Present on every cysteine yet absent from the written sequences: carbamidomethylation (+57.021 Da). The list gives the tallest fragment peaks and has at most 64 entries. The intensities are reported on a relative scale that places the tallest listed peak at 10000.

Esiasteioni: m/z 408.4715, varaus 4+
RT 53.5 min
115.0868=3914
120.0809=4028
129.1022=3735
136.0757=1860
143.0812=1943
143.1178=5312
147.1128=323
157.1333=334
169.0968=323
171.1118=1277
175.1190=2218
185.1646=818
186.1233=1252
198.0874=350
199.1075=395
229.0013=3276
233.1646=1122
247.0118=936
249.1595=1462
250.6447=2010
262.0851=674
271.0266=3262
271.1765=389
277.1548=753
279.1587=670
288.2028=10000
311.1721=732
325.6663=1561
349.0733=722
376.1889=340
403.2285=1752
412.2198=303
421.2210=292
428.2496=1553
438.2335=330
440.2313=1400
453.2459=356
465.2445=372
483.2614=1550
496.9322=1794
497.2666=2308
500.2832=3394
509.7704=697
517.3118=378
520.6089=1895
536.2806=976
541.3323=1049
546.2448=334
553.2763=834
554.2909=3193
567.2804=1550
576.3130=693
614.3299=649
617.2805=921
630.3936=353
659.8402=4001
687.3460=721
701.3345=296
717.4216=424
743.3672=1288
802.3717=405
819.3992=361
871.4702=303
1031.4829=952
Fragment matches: 115.0868 is a2, 120.0809 is immonium F, 143.0812 is b2, 143.1178 is GI-28 internal, 171.1118 is GI internal, 175.1190 is y1, 186.1233 is GK internal, 250.6447 is y4^2, 271.1765 is y2-17, 288.2028 is y2, 403.2285 is y3, 421.2210 is y10^3, 440.2313 is y11^3, 483.2614 is y4-17, 496.9322 is y13^3, 497.2666 is y13^3 13C, 500.2832 is y4, 509.7704 is y8^2, 520.6089 is y14^3, 567.2804 is y9^2, 614.3299 is y5, 659.8402 is y11^2, 743.3672 is y6, 871.4702 is y7
Hits:
  AAGIGKDFKENPN[+0.9840]LR 99%
Chemical formula: C71H115N21O23 | Mass error: +5.8 ppm | Share of listed intensity explained: 59% | Backbone bonds with an ion: 13 of 14 | Source protein: Serine/threonine-protein kinase PRP4 homolog (PRP4K, Q13523) | Protein positions: 651-665 | Species: Homo sapiens | Precursor neutral mass: 1629.857 Da

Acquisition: Sample: Homo sapiens. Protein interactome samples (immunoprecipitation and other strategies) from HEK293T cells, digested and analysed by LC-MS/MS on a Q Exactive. Sample details: strain: HEK293T; material: cells. Protease: trypsin. Fragment ions were generated by HCD.